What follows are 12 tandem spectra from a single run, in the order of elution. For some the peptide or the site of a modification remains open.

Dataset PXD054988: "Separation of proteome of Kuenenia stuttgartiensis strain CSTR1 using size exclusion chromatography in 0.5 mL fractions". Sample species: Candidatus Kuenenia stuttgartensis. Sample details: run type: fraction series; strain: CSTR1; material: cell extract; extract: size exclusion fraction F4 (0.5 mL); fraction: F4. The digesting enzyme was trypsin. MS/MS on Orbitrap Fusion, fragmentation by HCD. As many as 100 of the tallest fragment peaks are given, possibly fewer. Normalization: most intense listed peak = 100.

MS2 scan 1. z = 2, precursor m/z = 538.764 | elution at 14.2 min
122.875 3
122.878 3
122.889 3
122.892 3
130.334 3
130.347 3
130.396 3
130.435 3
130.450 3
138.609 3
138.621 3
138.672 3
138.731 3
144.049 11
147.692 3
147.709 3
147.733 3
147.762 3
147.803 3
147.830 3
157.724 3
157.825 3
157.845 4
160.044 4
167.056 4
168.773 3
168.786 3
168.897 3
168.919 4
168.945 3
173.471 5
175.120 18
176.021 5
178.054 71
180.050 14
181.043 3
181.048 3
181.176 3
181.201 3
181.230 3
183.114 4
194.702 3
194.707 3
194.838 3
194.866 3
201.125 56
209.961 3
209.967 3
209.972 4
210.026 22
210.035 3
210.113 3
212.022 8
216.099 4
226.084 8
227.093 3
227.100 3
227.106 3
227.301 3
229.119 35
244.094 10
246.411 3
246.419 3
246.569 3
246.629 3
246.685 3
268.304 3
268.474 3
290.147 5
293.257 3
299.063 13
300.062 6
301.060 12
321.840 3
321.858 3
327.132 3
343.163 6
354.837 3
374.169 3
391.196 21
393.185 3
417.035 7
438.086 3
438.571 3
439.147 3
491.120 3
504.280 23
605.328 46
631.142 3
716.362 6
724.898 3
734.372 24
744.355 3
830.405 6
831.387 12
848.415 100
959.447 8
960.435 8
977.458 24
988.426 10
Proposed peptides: {"VENETLTDR": "99%"}
Ion assignments: 848.42 y7, 201.13 a2, 605.33 y5, 229.12 b2, 734.37 y6, 977.46 y8, 504.28 y4, 391.20 y3, 175.12 y1, 831.39 y7-NH3, 244.09 internal-EN, 959.45 y8-H2O, 960.44 y8-NH3, 226.08 internal-EN-H2O, 343.16 b3, 830.41 y7-H2O, 716.36 y6-H2O, 290.15 y2, 216.10 internal-EN-CO, 374.17 y3-NH3

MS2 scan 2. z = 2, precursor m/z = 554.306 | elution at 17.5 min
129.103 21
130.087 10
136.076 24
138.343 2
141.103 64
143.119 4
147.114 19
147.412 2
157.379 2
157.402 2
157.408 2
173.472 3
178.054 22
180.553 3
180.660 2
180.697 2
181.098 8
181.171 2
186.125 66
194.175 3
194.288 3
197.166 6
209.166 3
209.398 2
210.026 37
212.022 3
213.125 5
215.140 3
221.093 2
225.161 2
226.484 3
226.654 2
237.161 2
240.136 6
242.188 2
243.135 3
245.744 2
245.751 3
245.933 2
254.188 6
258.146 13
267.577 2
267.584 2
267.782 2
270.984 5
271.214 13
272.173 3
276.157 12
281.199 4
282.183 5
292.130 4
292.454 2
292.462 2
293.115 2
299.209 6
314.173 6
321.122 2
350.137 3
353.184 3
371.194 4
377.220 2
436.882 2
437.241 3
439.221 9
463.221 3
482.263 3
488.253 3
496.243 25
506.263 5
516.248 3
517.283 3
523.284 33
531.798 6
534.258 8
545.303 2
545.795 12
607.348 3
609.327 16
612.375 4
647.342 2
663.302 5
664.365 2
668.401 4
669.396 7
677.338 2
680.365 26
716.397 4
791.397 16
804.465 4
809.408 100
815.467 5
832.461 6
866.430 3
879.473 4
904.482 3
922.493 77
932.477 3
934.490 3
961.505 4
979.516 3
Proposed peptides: {"(cam)-KIEALGYEK": "80%", "K(cam)IEALGYEK": "5%"}
These differ only in where the modification sits.
Ion assignments under the best match: 809.41 y7, 922.49 y8, 186.13 b1, 680.37 y6, 496.24 y4, 136.08 immonium Y, 129.10 y1-H2O, 147.11 y1, 609.33 y5, 791.40 y7-H2O, 258.15 y2-H2O, 271.21 a2, 545.80 precursor-NH3^2+, 276.16 y2, 130.09 y1-NH3, 439.22 y3, 669.40 b6, 832.46 b7, 299.21 b2, 314.17 internal-IEA, 282.18 b2-NH3, 371.19 internal-EALG, 961.51 b8, 281.20 b2-H2O, 804.47 a7, 612.38 b5, 243.14 internal-IE, 463.22 internal-LGYE, 350.14 internal-GYE, 482.26 b4-NH3, 904.48 y8-H2O, 215.14 internal-IE-CO, 221.09 internal-GY, 545.30 precursor-H2O^2+, 293.12 internal-YE

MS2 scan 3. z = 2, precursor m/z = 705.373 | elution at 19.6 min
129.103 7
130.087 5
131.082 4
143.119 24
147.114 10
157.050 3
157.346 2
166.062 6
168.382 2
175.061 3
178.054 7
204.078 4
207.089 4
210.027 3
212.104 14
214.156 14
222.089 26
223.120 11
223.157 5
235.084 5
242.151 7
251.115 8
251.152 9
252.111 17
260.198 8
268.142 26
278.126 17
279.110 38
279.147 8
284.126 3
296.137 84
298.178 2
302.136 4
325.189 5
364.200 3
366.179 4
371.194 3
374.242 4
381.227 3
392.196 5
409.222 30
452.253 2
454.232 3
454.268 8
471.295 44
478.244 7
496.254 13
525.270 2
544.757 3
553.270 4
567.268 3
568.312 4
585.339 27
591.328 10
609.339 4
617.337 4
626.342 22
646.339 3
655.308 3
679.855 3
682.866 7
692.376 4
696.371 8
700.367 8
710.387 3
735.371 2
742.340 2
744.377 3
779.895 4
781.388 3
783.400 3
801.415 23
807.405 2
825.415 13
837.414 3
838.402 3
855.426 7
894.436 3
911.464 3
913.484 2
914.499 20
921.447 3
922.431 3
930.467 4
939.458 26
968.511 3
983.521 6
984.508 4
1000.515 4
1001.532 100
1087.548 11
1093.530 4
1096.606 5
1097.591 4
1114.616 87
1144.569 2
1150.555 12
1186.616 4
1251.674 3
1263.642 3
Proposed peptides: {"(cam)-THLSLTDNPNIK": "80%", "something else": "20%"}
Ion assignments: 1001.53 y9, 1114.62 y10, 296.14 b2, 471.30 y4, 409.22 b3, 585.34 y5, 268.14 a2, 939.46 b8, 801.42 y7, 626.34 y11^2+, 914.50 y8, 278.13 b2-H2O, 212.10 internal-NP, 825.42 b7, 496.25 b4, 1150.56 b10, 591.33 b5-H2O, 147.11 y1, 251.15 internal-HL, 700.37 y6, 260.20 y2, 696.37 precursor-H2O^2+, 454.27 y4-NH3, 129.10 y1-H2O, 478.24 b4-H2O, 983.52 y9-H2O, 325.19 internal-PNI, 223.16 internal-HL-CO, 1096.61 y10-H2O, 130.09 y1-NH3, 984.51 y9-NH3, 617.34 y11-H2O^2+, 609.34 b5, 374.24 y3, 131.08 a1, 1097.59 y10-NH3, 568.31 y5-NH3, 692.38 b6-H2O, 1251.67 y11, 567.27 b10-NH3^2+, 921.45 b8-H2O, 710.39 b6, 922.43 b8-NH3, 783.40 y7-H2O, 381.23 a3, 911.46 a8, 1263.64 b11, 807.41 b7-H2O

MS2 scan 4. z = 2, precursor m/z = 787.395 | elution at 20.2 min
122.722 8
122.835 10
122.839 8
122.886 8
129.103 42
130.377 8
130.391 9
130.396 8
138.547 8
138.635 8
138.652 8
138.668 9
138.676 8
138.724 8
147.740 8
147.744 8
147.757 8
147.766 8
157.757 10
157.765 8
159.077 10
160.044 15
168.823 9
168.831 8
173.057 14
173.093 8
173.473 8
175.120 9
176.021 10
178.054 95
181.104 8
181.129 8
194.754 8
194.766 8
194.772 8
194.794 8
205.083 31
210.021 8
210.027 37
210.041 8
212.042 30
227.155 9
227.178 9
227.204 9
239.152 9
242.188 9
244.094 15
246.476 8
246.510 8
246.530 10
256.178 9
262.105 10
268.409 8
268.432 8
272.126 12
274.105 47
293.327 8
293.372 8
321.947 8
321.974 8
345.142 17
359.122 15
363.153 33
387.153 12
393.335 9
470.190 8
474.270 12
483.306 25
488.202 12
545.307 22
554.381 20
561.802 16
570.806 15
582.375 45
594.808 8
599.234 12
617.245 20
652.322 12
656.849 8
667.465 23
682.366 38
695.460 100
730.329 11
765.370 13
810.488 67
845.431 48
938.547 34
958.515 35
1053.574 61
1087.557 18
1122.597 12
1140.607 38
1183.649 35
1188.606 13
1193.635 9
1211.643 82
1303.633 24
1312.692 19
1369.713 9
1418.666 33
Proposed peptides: {"VRVQVIDQDSATGDA": "99%"}
Ion assignments: 695.46 b6, 1211.64 b11, 810.49 b7, 1053.57 b9, 274.11 internal-DSA, 582.38 b5, 1140.61 b10, 1183.65 a11, 938.55 b8, 363.15 y4, 205.08 y2, 483.31 b4, 667.47 a6, 554.38 a5, 1312.69 b12, 345.14 y4-H2O, 561.80 b10-H2O^2+, 359.12 internal-DQD, 570.81 b10^2+, 244.09 y3-H2O, 1122.60 b10-H2O, 262.11 y3, 1193.64 b11-H2O, 1369.71 b13, 256.18 b2, 239.15 b2-NH3, 656.85 b12^2+

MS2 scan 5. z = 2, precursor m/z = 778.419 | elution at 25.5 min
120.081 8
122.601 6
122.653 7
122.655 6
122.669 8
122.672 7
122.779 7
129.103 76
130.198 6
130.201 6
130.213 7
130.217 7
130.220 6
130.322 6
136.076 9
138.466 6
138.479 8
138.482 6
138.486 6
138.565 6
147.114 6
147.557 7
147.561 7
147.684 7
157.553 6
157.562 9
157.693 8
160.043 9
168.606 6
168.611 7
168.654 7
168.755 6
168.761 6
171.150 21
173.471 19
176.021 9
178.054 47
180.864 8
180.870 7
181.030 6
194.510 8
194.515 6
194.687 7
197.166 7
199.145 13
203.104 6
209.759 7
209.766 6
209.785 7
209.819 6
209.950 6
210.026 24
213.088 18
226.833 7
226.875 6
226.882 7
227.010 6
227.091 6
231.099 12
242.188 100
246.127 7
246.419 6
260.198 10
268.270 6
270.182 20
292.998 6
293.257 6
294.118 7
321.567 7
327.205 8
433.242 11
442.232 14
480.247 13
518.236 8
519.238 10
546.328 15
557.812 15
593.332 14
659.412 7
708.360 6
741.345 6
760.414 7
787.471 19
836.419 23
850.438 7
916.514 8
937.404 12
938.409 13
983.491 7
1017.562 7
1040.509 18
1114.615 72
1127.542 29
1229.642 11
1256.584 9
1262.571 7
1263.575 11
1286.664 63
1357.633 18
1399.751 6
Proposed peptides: {"(cam)-VIGDPTEGAILSAAGK": "75%", "something else": "25%"}
Ion assignments: 242.19 a2, 129.10 a1, 1114.62 y12, 1286.66 y14, 270.18 b2, 787.47 y9, 546.33 y6, 557.81 y12^2+, 442.23 b4, 433.24 y5, 1229.64 y13, 916.51 y10, 327.21 b3, 1017.56 y11, 659.41 y7, 1399.75 y15, 147.11 y1

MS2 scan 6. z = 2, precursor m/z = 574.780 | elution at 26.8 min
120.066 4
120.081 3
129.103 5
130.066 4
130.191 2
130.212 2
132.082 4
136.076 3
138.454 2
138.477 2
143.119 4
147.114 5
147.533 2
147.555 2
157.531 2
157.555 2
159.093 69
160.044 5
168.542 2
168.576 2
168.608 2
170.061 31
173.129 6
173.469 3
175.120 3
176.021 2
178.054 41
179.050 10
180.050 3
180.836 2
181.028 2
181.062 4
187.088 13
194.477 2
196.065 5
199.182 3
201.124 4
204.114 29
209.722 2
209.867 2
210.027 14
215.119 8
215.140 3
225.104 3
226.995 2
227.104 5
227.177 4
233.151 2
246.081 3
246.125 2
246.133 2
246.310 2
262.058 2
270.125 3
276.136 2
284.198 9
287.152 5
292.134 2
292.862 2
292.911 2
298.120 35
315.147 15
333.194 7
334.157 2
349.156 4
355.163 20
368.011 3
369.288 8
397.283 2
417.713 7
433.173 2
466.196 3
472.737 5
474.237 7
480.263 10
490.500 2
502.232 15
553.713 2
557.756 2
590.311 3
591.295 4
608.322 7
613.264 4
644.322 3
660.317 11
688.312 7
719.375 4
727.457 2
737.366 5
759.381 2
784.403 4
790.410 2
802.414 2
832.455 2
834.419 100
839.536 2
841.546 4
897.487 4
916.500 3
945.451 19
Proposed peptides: {"WQPEQFWK": "99%"}
Ion assignments: 834.42 y6, 159.09 immonium W, 298.12 b2-NH3, 355.16 internal-QPE, 945.45 y7-NH3, 502.23 internal-PEQF, 315.15 b2, 480.26 y3, 608.32 y4, 333.19 y2, 688.31 internal-PEQFW, 417.71 y6^2+, 227.10 internal-PE, 287.15 a2, 737.37 y5, 472.74 y7-H2O^2+, 147.11 y1, 129.10 y1-H2O, 591.30 y4-NH3, 120.08 immonium F, 590.31 y4-H2O, 334.16 internal-FW, 276.14 internal-QF

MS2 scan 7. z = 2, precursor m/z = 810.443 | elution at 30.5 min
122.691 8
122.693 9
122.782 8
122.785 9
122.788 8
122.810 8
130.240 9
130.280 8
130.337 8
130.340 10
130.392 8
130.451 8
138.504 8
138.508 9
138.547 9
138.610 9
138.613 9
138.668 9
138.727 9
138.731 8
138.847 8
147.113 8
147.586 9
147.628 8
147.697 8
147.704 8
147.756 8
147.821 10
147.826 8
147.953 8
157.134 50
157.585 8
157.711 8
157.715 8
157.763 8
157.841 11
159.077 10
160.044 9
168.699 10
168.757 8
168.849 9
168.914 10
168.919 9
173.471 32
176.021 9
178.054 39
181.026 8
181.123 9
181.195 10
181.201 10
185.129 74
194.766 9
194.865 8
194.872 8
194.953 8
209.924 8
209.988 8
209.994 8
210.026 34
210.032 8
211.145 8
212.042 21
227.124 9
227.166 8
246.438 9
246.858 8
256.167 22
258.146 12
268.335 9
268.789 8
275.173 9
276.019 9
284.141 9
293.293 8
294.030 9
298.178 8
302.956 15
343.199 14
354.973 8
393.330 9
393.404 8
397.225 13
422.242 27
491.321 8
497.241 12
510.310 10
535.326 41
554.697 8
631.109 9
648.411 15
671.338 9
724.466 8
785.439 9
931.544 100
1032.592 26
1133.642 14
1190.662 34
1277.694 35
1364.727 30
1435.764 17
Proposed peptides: {"ALASSGTTPWILFQK": "99%"}
Ion assignments: 931.54 y7, 185.13 b2, 157.13 a2, 535.33 y4, 1277.69 y11, 1190.66 y10, 1364.73 y12, 422.24 y3, 1032.59 y8, 256.17 b3, 1435.76 y13, 648.41 y5, 343.20 b4, 1133.64 y9, 397.23 internal-PWI, 258.15 y2-NH3, 510.31 internal-PWIL, 159.08 internal-AS, 284.14 internal-PW, 275.17 y2, 785.44 internal-PWILFQ, 671.34 b8-H2O, 147.11 y1

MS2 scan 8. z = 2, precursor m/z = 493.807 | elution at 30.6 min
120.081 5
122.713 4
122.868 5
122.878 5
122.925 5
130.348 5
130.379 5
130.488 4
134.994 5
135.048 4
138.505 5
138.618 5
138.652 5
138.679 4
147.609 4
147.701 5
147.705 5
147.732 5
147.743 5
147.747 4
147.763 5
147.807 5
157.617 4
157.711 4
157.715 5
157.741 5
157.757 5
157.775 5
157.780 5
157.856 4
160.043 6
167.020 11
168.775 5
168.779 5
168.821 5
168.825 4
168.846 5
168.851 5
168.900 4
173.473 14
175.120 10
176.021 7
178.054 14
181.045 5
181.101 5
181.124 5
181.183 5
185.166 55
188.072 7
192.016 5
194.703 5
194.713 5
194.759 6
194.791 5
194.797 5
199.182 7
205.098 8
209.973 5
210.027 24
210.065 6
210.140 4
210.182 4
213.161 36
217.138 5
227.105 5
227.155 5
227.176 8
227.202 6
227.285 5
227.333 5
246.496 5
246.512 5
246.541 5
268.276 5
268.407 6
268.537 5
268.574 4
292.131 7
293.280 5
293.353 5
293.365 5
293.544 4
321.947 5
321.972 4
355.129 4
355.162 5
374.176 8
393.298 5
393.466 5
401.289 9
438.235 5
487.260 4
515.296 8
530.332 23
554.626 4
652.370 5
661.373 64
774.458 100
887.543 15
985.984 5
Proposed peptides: {"VLIMELIR": "99%"}
Ion assignments: 774.46 y6, 661.37 y5, 185.17 a2, 213.16 b2, 530.33 y4, 887.54 y7, 175.12 y1, 401.29 y3, 374.18 internal-IME, 487.26 internal-LIME

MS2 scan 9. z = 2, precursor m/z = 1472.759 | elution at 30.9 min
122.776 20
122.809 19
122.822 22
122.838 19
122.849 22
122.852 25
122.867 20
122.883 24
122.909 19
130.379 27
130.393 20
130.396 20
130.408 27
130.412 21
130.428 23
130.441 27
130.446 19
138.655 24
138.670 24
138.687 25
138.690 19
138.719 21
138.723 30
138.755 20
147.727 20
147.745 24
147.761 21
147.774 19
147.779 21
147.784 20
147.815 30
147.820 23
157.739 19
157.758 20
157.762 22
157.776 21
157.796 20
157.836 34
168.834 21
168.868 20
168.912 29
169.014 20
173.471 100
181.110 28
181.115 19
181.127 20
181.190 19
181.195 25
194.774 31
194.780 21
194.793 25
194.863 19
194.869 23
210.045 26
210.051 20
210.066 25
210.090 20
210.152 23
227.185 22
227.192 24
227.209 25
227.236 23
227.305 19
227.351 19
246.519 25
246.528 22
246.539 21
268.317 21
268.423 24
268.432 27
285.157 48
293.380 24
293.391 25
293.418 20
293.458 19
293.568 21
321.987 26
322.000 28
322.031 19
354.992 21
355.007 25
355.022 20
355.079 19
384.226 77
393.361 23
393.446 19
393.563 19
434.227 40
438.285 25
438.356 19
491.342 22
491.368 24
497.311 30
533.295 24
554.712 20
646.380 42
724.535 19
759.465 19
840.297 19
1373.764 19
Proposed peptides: {"(cam)-VQVIDQDSATGDALTGATASNIILVETGK": "40%", "something else": "60%"}
Ion assignments: 384.23 b3, 285.16 b2, 646.38 y6, 434.23 y4, 497.31 b4, 533.30 y5, 759.47 y7, 1373.76 y14

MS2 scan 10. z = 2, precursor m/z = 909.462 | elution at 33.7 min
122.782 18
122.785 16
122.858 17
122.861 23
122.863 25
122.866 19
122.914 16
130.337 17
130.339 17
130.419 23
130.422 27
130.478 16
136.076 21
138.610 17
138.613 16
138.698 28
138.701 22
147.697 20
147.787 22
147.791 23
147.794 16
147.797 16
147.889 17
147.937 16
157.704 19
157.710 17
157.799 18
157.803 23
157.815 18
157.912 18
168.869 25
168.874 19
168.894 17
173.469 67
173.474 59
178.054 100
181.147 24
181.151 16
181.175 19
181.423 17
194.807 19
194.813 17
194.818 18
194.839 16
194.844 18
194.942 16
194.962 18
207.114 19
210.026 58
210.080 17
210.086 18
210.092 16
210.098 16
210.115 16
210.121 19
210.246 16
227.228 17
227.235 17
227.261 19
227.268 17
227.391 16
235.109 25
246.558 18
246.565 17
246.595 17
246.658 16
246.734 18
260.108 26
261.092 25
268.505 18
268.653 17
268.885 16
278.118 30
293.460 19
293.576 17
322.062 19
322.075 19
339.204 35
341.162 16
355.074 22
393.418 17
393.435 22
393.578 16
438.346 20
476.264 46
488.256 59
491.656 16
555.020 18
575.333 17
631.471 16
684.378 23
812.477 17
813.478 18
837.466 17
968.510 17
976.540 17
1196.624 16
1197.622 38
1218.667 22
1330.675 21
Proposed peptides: {"AYADTVDLMYVVPFGR with an M+1 precursor": "55%", "something else": "45%"}
Ion assignments: 476.26 y4, 1197.62 y10 isotope, 235.11 b2, 136.08 immonium Y, 207.11 a2, 575.33 y5, 968.51 y8, 837.47 y7, 1196.62 y10

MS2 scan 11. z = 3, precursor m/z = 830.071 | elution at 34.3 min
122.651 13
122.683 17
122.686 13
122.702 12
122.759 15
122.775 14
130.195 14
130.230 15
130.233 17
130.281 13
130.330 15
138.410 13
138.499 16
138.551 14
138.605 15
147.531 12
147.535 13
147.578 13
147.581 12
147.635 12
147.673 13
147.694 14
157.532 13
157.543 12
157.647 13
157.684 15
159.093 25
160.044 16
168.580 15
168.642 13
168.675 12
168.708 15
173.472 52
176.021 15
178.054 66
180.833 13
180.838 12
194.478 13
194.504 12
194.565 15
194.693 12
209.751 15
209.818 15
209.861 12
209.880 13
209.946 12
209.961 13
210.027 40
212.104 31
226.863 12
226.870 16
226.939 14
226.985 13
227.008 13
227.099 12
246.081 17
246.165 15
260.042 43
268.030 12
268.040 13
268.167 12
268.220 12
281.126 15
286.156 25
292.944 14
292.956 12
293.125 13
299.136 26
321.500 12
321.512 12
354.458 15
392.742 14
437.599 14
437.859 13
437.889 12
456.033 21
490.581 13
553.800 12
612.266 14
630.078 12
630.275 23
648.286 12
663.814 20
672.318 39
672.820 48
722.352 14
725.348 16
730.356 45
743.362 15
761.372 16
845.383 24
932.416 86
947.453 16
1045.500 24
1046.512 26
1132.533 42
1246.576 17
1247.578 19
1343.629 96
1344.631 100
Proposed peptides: {"SSTDGSLIWVVPNSLSDSTYGFR": "99%"}
Ion assignments: 1344.63 y12 isotope, 1343.63 y12, 932.42 y8, 672.82 y12^2+ isotope, 730.36 y6, 1132.53 y10, 672.32 y12^2+, 299.14 internal-PNS, 1046.51 b10, 159.09 immonium W, 1045.50 y9, 845.38 y7, 630.28 b7-H2O, 1247.58 y11 isotope, 1246.58 y11, 761.37 b8, 947.45 b9, 281.13 internal-PNS-H2O, 743.36 b8-H2O, 648.29 b7

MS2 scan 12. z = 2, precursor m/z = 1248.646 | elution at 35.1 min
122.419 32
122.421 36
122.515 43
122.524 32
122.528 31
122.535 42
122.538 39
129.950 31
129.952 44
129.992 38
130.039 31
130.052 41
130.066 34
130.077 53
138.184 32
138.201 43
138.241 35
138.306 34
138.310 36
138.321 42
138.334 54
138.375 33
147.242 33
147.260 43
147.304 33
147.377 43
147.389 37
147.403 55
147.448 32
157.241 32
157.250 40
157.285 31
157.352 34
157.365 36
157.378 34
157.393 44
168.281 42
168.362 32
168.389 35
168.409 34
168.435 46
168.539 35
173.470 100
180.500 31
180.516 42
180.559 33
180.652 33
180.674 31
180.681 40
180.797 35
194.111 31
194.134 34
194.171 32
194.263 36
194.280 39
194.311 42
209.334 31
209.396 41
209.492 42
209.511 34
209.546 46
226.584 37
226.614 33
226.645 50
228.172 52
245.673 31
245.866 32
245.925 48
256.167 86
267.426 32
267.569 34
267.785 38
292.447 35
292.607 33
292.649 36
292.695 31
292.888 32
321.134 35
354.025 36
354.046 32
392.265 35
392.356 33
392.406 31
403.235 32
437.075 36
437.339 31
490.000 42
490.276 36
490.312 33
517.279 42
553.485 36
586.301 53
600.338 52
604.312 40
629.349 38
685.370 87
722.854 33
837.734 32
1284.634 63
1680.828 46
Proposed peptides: {"(cam)-VVFNSVLPEGIPFYNYPLDQK": "40%", "something else": "60%"}
Ion assignments: 685.37 b6-H2O, 256.17 b2, 1284.63 y10, 586.30 b5-H2O, 600.34 y5, 228.17 a2, 1680.83 y14, 517.28 b4, 604.31 b5, 403.24 b3